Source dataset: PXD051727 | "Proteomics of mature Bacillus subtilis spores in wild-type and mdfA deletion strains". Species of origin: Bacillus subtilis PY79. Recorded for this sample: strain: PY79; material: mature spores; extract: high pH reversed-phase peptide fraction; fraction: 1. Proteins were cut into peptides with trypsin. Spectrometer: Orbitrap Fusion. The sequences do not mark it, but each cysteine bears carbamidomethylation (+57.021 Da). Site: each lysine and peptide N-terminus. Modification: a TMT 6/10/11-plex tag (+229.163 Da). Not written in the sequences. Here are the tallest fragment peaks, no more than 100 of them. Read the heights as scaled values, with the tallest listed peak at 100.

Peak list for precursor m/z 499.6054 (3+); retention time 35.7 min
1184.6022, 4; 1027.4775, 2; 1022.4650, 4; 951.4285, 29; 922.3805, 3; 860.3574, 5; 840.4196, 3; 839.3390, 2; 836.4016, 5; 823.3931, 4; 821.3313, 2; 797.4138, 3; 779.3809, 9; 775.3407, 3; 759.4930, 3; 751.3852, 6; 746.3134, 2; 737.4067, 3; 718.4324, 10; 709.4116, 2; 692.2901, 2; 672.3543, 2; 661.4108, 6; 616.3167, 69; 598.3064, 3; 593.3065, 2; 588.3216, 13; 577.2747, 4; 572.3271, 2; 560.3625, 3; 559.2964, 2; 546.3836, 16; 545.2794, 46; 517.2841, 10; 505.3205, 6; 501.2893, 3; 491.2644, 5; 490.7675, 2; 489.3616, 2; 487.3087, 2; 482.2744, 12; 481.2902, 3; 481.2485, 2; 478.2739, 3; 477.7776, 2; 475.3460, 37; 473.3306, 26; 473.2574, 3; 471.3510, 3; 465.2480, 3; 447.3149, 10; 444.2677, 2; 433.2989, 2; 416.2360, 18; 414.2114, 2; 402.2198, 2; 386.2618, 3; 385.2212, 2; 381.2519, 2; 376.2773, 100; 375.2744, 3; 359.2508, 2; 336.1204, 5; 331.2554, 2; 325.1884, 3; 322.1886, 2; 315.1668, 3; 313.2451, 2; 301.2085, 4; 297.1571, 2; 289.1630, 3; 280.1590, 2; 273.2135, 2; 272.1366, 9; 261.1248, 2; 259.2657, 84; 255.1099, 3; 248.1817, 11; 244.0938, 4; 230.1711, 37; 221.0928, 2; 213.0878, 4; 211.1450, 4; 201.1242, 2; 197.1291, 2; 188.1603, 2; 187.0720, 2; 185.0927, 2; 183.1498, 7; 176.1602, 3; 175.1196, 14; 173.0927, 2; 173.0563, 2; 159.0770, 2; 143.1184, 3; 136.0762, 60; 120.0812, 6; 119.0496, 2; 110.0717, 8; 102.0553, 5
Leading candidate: ADEAYGDAVK (high, 99%)
Molecular formula: C60[13C]8H107N13[15N]2O22; Explained intensity: 59%; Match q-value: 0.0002; Protein: Phosphoglycerate kinase (pgk, P40924); Position in protein: 91-100; Observed mass: 1495.794 Da
Fragment assignments: 376.2773: y1, 475.3460: y2, 546.3836: y3, 661.4108: y4, 718.4324: y5, 301.2085: b1, 416.2360: b2, 545.2794: b3, 616.3167: b4, 779.3809: b5, 836.4016: b6, 951.4285: b7, 1022.4650: b8, 359.2508: y1-NH3, 598.3064: b4-H2O, 273.2135: a1, 517.2841: a3, 588.3216: a4, 751.3852: a5, 159.0770: internal DA-CO, 173.0563: internal GD, 187.0720: internal DA, 221.0928: internal YG, 244.0938: internal GDA, 336.1204: internal YGD, 102.0553: immonium E, 136.0762: immonium Y, 230.1711: cleaved tag